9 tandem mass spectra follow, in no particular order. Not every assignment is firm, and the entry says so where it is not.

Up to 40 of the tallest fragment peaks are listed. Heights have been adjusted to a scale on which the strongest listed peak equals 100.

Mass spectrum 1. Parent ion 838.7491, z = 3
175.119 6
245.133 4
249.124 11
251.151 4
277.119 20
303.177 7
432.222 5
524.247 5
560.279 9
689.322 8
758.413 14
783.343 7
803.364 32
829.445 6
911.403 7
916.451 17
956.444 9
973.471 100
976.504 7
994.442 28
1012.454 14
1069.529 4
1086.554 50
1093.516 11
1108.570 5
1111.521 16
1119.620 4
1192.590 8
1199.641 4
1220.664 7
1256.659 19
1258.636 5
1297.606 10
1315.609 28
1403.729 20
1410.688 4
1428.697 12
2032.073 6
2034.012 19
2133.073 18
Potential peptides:
  IHSGEMQQTVFGILGINEQEQR	99%
Theoretical neutral mass: 2513.2333 Da
Annotated peaks: 175.119 is y1 | 251.151 is b2 | 303.177 is y2 | 432.222 is y3 | 524.247 is b5 | 560.279 is y4 | 689.322 is y5 | 783.343 is b7 | 803.364 is y6 | 911.403 is b8 | 916.451 is y7 | 956.444 is y8-NH3 | 973.471 is y8 | 994.442 is b9-H2O | 1012.454 is b9 | 1069.529 is y9-NH3 | 1086.554 is y9 | 1093.516 is b10-H2O | 1111.521 is b10 | 1199.641 is y10 | 1256.659 is y11 | 1297.606 is b12-H2O | 1315.609 is b12 | 1403.729 is y12 | 1410.688 is b13-H2O | 1428.697 is b13

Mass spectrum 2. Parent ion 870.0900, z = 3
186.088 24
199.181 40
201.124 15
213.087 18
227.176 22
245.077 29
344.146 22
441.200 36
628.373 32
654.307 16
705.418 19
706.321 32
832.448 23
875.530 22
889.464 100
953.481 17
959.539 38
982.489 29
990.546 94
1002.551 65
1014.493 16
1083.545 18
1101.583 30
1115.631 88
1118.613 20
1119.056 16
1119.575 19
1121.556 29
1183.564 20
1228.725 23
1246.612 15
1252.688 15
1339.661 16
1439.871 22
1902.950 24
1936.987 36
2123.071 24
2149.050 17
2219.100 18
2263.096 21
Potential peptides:
  FMQEAVPEGTGGMSAIIGLDDASIAK	60%
Annotated peaks: 201.124 is y2-NH3 | 344.146 is int LDD | 706.321 is b6 | 832.448 is y8 | 889.464 is y9 | 1002.551 is y10 | 1115.631 is y11 | 1902.950 is y20

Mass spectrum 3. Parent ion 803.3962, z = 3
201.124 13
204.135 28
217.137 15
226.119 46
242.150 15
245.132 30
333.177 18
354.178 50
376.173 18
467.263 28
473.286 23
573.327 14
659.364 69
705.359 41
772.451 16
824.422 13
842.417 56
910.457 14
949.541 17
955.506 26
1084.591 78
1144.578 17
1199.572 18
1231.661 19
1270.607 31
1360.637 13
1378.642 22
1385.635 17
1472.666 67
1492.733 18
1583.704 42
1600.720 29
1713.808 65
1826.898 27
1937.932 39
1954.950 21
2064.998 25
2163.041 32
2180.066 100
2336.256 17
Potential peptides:
  LDPQQILQSDAEDIHSWVEGK	75%
  LNPEQILQSDAEDIHSWVEGK	20%
More than one sequence is compatible with the scan.
Annotated peaks (top candidate): 201.124 is a2 | 204.135 is y2 | 226.119 is int PQ | 242.150 is int QI | 333.177 is y3 | 354.178 is int PQQ | 467.263 is int PQQI | 705.359 is y6 | 842.417 is y7 | 955.506 is y8 | 1199.572 is y10 | 1270.607 is y11 | 1385.635 is y12 | 1472.666 is y13 | 1583.704 is y14-NH3 | 1600.720 is y14 | 1713.808 is y15 | 1826.898 is y16 | 1937.932 is y17-NH3 | 1954.950 is y17 | 2064.998 is y18-H2O | 2163.041 is y19-NH3 | 2180.066 is y19

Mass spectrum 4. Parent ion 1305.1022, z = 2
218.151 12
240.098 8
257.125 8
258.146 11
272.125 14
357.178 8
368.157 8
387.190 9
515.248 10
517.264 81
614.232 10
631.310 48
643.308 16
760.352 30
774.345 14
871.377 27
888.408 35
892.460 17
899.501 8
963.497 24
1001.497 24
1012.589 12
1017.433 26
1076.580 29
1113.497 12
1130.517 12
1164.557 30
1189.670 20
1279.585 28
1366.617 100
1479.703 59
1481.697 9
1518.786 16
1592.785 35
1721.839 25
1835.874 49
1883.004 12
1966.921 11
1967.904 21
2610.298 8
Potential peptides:
  SAVEQQMNELLSDYLQENPSDAK	99%
Theoretical neutral mass: 2608.1963 Da; Protein: DNA gyrase subunit B (gyrB, A0A4Q2E7T0)
Annotated peaks: 218.151 is y2 | 257.125 is int QQ | 258.146 is b3 | 357.178 is int VEQ | 387.190 is b4 | 515.248 is b5 | 517.264 is y5 | 631.310 is y6 | 643.308 is b6 | 760.352 is y7 | 774.345 is b7 | 888.408 is y8 | 1001.497 is y9 | 1017.433 is b9 | 1113.497 is b10-NH3 | 1130.517 is b10 | 1164.557 is y10 | 1279.585 is y11 | 1366.617 is y12 | 1479.703 is y13 | 1592.785 is y14 | 1835.874 is y16 | 1966.921 is y17

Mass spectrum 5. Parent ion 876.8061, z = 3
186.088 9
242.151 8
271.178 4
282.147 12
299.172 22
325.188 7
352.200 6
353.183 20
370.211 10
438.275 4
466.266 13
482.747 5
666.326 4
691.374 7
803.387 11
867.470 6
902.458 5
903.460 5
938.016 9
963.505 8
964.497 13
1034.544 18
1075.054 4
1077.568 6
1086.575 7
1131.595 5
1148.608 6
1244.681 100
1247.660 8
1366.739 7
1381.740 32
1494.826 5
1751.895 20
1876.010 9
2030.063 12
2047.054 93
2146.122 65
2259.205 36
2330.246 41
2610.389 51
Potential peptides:
  QGLALVGDAAHTIHPLAGQGVNLGYR	90%
Theoretical neutral mass: 2627.3932 Da; Protein: 2-octaprenyl-3-methyl-6-methoxy-1,4-benzoquinol hydroxylase (ubiF, A0A7H8UMT8)
Annotated peaks: 186.088 is b2 | 242.151 is int GLA | 271.178 is a3 | 282.147 is b3-NH3 | 299.172 is b3 | 352.200 is b4-H2O | 353.183 is b4-NH3 | 370.211 is b4 | 466.266 is b5-NH3 | 691.374 is y13^2+ | 938.016 is y18^2+ | 963.505 is y9 | 1034.544 is y10 | 1244.681 is y12 | 1366.739 is b14-H2O | 1381.740 is y13 | 1494.826 is y14 | 2047.054 is y20 | 2146.122 is y21 | 2259.205 is y22 | 2330.246 is y23

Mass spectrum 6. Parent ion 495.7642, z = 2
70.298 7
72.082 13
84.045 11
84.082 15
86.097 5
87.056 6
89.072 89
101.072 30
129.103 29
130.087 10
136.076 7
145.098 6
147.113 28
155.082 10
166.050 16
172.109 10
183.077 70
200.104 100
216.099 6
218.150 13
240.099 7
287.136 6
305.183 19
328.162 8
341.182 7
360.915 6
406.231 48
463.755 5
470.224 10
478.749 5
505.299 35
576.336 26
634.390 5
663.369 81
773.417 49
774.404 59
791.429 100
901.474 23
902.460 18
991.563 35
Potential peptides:
  AQQSAVTSAK	99%
Theoretical neutral mass: 989.5142 Da; Protein: Gfo/Idh/MocA family oxidoreductase (HWQ14_13500, A0A7H8UFD8)
Annotated peaks: 72.082 is immonium V | 84.045 is immonium Q-NH3 | 84.082 is immonium K-NH3 | 101.072 is immonium Q | 129.103 is y1-H2O | 130.087 is y1-NH3 | 147.113 is y1 | 172.109 is a2 | 183.077 is b2-NH3 | 200.104 is b2 | 216.099 is int QS | 218.150 is y2 | 287.136 is int QSA | 305.183 is y3 | 328.162 is b3 | 406.231 is y4 | 505.299 is y5 | 576.336 is y6 | 663.369 is y7 | 773.417 is y8-H2O | 774.404 is y8-NH3 | 791.429 is y8 | 901.474 is y9-H2O | 902.460 is y9-NH3

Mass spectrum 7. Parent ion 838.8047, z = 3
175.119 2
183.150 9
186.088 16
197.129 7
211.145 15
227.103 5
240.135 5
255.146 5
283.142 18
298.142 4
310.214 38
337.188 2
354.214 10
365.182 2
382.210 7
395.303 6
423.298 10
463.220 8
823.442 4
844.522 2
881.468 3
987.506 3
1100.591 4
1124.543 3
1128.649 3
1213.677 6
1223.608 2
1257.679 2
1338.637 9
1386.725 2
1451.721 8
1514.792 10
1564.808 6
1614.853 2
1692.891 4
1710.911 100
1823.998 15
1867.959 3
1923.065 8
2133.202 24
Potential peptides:
  ANPVPIVIPVGAEEHFTGVVDLIK	90%
Theoretical neutral mass: 2513.3894 Da
Annotated peaks: 183.150 is int PI-CO | 186.088 is b2 | 197.129 is int PV | 211.145 is int PI | 255.146 is a3 | 283.142 is b3 | 310.214 is int VPI | 354.214 is a4 | 365.182 is b4-NH3 | 382.210 is b4 | 423.298 is int PIVI | 844.522 is y8 | 1128.649 is y10 | 1213.677 is y23-NH3^2+ | 1257.679 is y11 | 1386.725 is y12 | 1514.792 is y14 | 1692.891 is y16-H2O | 1710.911 is y16 | 1823.998 is y17 | 1923.065 is y18 | 2133.202 is y20

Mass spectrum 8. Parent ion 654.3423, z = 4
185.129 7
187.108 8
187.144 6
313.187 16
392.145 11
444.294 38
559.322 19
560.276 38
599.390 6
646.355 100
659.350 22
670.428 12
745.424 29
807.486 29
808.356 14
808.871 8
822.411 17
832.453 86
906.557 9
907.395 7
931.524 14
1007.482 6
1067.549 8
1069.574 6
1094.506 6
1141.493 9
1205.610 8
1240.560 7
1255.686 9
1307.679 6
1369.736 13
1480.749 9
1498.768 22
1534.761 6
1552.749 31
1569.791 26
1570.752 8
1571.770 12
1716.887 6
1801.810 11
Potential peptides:
  IAQFSVVSEAHNEGTIVSVSDGVIR	90%
Theoretical neutral mass: 2613.3398 Da; Protein: ATP synthase subunit alpha (atpA, A0A0A5MJ03)
Annotated peaks: 185.129 is b2 | 187.108 is int SV | 313.187 is b3 | 444.294 is y4 | 559.322 is y5 | 646.355 is b6 | 745.424 is b7 | 832.453 is b8 | 931.524 is y9 | 1307.679 is parent^2+ | 1552.749 is b15-H2O | 1570.752 is b15

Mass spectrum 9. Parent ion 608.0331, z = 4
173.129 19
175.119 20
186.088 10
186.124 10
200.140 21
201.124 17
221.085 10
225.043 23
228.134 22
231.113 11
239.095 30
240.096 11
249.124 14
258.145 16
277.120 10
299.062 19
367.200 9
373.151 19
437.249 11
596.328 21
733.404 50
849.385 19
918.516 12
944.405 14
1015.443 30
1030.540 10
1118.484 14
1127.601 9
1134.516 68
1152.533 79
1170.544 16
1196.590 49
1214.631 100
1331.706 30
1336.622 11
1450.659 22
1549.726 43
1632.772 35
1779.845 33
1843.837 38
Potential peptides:
  VGSDNLFM[+15.9949]VNAHIAHDC[+57.0215]NVGSR	90%
Theoretical neutral mass: 2428.1012 Da; Protein: Acyl-[acyl-carrier-protein]--UDP-N-acetylglucosamine O-acyltransferase (lpxA, A0A7H8U8W5)
Annotated peaks: 175.119 is y1 | 944.405 is y8 | 1015.443 is y9 | 1336.622 is y12 | 1450.659 is y13 | 1549.726 is y14 | 1632.772 is y15-CH4SO | 1779.845 is y16-CH4SO | 1843.837 is y16

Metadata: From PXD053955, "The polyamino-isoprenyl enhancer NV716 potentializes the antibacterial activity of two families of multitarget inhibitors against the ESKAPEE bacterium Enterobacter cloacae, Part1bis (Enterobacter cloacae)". Organism of origin: Enterobacter cloacae. Digestion of the proteins employed trypsin. Spectrometer: Q Exactive Plus. Fragment peaks have been charge-reduced to 1+ wherever their charge could be determined.